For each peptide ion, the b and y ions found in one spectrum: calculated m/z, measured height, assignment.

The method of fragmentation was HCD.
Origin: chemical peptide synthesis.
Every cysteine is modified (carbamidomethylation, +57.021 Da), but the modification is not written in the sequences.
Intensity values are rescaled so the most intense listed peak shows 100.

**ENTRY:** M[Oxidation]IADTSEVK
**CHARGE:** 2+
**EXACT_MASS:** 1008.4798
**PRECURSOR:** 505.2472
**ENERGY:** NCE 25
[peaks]
[147.1128,5] y1
[246.1812,10] y2
[261.1267,27] b2
[332.1638,10] b3
[375.2238,1] y3
[447.1908,2] b4
[462.2558,6] y4
[548.2385,1] b5
[563.3035,10] y5
[678.3304,21] y6
[749.3676,100] y7
[764.3131,1] b7
[862.4517,8] y8
//

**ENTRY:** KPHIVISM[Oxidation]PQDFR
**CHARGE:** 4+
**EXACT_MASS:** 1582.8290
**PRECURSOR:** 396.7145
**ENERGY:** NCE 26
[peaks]
[175.1190,13] y1
[226.1550,15] b2
[238.6526,1] b4^2+
[288.1868,7] b5^2+
[322.1874,100] y2
[331.6665,26] y5^2+
[340.5284,1] b9^3+
[344.7289,12] b6^2+
[363.2139,12] b3
[383.2146,2] b10^3+
[388.2449,35] b7^2+
[437.2143,74] y3
[461.7626,9] b8^2+
[476.2980,10] b4
[565.2729,15] y4
[575.3664,17] b5
[662.3256,54] y5
[688.4504,10] b6
[775.4825,7] b7
[896.3931,2] y7
//

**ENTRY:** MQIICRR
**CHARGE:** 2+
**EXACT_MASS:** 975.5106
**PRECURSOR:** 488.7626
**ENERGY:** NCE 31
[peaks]
[175.1190,51] y1
[260.1064,100] b2
[302.6710,5] y4^2+
[331.2201,4] y2
[359.2130,16] y5^2+
[373.1904,26] b3
[423.2423,23] y6^2+
[486.2745,3] b4
[491.2507,11] y3
[604.3348,13] y4
[717.4188,15] y5
[802.4062,12] b6
[845.4774,2] y6
//

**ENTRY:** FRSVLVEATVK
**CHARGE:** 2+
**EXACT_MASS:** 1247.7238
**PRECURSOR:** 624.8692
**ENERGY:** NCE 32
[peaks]
[147.1128,100] y1
[246.1812,52] y2
[304.1768,8] b2
[347.2289,28] y3
[351.7185,8] b6^2+
[416.2398,29] b7^2+
[418.2660,29] y4
[451.7584,14] b8^2+
[490.2773,5] b4
[502.2822,18] b9^2+
[547.3086,14] y5
[603.3613,38] b5
[646.3770,5] y6
[702.4297,65] b6
[759.4611,8] y7
[831.4723,91] b7
[902.5094,60] b8
[945.5615,20] y9
[1003.5571,100] b9
[1102.6255,48] b10
//

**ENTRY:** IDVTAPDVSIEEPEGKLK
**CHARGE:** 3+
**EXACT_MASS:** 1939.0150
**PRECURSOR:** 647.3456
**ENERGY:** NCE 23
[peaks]
[229.1183,48] b2
[260.1969,1] y2
[328.1867,13] b3
[429.2344,6] b4
[500.2715,6] b5
[565.3086,3] y10^2+
[614.8428,1] y11^2+
[671.4086,6] y6
[720.8827,79] y13^2+
[756.4012,53] y14^2+
[800.4512,3] y7
[806.9250,100] y15^2+
[856.4593,84] y16^2+
[913.9727,51] y17^2+
[929.4938,5] y8
[1042.5779,2] y9
[1129.6100,4] y10
[1440.7581,2] y13
//

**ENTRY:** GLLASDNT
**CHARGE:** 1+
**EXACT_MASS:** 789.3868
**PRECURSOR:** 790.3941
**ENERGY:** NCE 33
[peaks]
[171.1128,12] b2
[234.1084,15] y2
[284.1969,100] b3
[349.1354,8] y3
[355.2340,41] b4
[436.1674,16] y4
[442.2660,15] b5
[507.2045,17] y5
[557.2930,12] b6
[620.2886,8] y6
[671.3359,10] b7
//

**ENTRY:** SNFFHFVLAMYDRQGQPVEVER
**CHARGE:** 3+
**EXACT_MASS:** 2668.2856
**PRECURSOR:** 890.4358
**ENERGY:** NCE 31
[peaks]
[175.1190,51] y1
[202.0822,100] b2
[304.1616,4] y2
[349.1506,72] b3
[364.7005,4] y6^2+
[403.2299,21] y3
[496.2191,4] b4
[532.2725,9] y4
[599.3204,44] y10^2+
[633.2780,29] b5
[656.8339,4] y11^2+
[728.3937,28] y6
[738.3655,7] y12^2+
[780.3464,25] b6
[803.8857,12] y13^2+
[839.4043,29] y14^2+
[856.4523,6] y7
[879.4148,16] b7
[895.9464,44] y15^2+
[913.4738,10] y8
[945.4805,54] y16^2+
[971.4568,4] b16^2+
[992.4988,9] b8
[1019.0148,75] y17^2+
[1041.5323,7] y9
[1063.5360,7] b9
[1087.5442,34] y18^2+
[1161.0784,10] y19^2+
[1197.6334,4] y10
[1234.6127,3] y20^2+
//

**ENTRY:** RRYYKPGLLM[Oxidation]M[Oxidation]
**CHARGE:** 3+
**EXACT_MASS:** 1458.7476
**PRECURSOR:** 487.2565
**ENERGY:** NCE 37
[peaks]
[157.1084,5] b2^2+
[166.0532,69] y1
[238.6400,2] b3^2+
[313.0887,27] y2
[313.2095,2] b2
[320.1717,3] b4^2+
[384.2192,18] b5^2+
[426.1727,2] y3
[461.2563,22] b7^2+
[476.2728,2] b3
[517.7983,90] b8^2+
[574.3404,100] b9^2+
[639.3362,17] b4
[647.8581,7] b10^2+
[767.4311,6] b5
[864.4839,1] b6
[921.5054,4] b7
[1034.5894,3] b8
//

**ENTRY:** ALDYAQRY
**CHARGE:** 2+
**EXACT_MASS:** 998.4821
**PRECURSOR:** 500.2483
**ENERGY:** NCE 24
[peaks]
[182.0812,22] y1
[185.1284,29] b2
[300.1554,21] b3
[338.1823,17] y2
[409.7114,19] b7^2+
[464.7298,17] y7^2+
[466.2408,10] y3
[534.2559,3] b5
[537.2780,100] y4
[700.3413,22] y5
[815.3682,90] y6
[818.4155,8] b7
[928.4523,6] y7
//